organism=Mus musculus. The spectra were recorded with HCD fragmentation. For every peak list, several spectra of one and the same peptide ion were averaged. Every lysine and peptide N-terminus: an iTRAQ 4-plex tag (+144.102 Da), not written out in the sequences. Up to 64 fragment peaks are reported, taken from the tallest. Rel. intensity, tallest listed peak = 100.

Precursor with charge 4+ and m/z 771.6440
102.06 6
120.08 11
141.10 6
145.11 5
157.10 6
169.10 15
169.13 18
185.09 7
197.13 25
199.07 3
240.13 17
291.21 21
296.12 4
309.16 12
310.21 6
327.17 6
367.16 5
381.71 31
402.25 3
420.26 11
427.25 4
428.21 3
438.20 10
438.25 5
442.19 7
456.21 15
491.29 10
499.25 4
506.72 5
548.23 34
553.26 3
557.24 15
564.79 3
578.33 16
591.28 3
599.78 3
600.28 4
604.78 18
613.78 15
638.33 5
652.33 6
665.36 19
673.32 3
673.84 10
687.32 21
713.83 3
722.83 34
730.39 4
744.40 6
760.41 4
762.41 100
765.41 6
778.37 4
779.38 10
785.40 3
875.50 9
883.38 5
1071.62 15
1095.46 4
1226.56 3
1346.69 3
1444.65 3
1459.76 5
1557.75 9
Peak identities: 291.21 is y1+ | 420.26 is y2+ | 491.29 is y3+ | 578.33 is y4+ | 665.36 is y5+ | 762.41 is y6+ | 381.71 is y6++ | 875.50 is y7+ | 438.25 is y7++ | 1071.62 is y9+ | 883.38 is b7+ | 442.19 is b7++ | 506.72 is b8++ | 557.24 is b9++ | 1226.56 is b10+ | 613.78 is b10++ | 687.32 is b11++ | 1444.65 is b12+ | 722.83 is b12++ | 1557.75 is b13+ | 779.38 is b13++ | 402.25 is y2-H2O+ | 744.40 is y6-H2O+ | 427.25 is b3-H2O+ | 785.40 is b7-H3PO4+ | 1095.46 is b9-H2O+ | 548.23 is b9-H2O++ | 564.79 is b10-H3PO4++ | 604.78 is b10-H2O++ | 638.33 is b11-H3PO4++ | 1346.69 is b12-H3PO4+ | 673.84 is b12-H3PO4++ | 713.83 is b12-H2O++ | 1459.76 is b13-H3PO4+ | 730.39 is b13-H3PO4++ | 141.10 is int(PA-CO) | 157.10 is int(PS-CO) | 169.10 is int(PA) | 169.13 is int(PV-CO) | 185.09 is int(PS) | 197.13 is int(PV) | 240.13 is int(PAA) | 310.21 is int(PVI) | 327.17 is int(PAAS) | 456.21 is int(PAASE) | 553.26 is int(PAASEP) | 102.06 is immonium E | 120.08 is immonium F | 145.11 is whole tag
First choice: RGSGS(ph)VDETLFALPAASEPVIPSSAEK, low or RGS(ph)GSVDETLFALPAASEPVIPSSAEK, low
Protein: Reticulon-4 (Rtn4, Q99P72); Residues: 163-189